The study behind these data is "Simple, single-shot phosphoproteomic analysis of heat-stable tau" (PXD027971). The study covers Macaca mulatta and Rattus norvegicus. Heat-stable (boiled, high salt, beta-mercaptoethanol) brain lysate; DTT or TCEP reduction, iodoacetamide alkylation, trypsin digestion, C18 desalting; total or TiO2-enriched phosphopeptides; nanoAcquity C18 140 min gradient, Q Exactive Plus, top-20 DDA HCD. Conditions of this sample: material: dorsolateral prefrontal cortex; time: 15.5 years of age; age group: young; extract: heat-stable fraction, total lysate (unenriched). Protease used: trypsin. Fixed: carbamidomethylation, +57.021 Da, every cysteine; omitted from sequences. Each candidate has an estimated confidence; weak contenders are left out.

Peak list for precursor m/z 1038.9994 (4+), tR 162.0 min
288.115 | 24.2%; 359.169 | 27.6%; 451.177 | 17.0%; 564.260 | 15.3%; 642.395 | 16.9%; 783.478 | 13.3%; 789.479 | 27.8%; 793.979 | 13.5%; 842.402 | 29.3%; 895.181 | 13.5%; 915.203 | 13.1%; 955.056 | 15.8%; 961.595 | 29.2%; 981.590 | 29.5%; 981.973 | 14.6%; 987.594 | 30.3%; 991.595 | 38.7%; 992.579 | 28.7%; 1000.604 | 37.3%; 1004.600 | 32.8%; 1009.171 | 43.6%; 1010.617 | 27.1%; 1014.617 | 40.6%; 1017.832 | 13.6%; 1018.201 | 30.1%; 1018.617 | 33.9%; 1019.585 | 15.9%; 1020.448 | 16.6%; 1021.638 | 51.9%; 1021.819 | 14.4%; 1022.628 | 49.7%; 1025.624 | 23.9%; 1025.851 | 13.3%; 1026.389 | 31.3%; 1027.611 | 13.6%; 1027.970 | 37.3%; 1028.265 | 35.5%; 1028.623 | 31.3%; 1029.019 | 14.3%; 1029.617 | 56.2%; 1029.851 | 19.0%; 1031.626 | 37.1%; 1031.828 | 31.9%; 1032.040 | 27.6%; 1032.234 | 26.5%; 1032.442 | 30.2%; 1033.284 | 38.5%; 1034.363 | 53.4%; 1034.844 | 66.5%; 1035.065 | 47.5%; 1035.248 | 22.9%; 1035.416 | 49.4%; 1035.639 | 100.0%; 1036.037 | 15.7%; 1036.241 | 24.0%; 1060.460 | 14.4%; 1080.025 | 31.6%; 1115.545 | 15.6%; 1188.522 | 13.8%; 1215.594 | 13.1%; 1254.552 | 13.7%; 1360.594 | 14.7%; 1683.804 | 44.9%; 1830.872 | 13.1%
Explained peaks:
* 288.115 = b(3)
* 359.169 = y(6)-NH3²⁺
* 451.177 = b(4)
* 564.260 = b(5)
* 842.402 = y(15)²⁺
* 1080.025 = y(19)²⁺
* 1115.545 = y(20)²⁺
* 1188.522 = y(10)
* 1215.594 = y(22)²⁺
* 1254.552 = b(11)
* 1360.594 = y(12)
* 1683.804 = y(15)
* 1830.872 = y(16)
Best hit: SEAYITCAPFNPAATESIATNIFPLLGDHTSENKTDEK
Match confidence: 0.90
Other possibilities: none found
Modified residues: only the fixed ones | Molecular formula: C181H278N46O64S | Intensity explained: 15% | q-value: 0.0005 | Residues the ladder does not order: S1-A3, T6-N11, P12-E16, S17-I18, T20-I22, P24-L26, G27-D28, H29-K38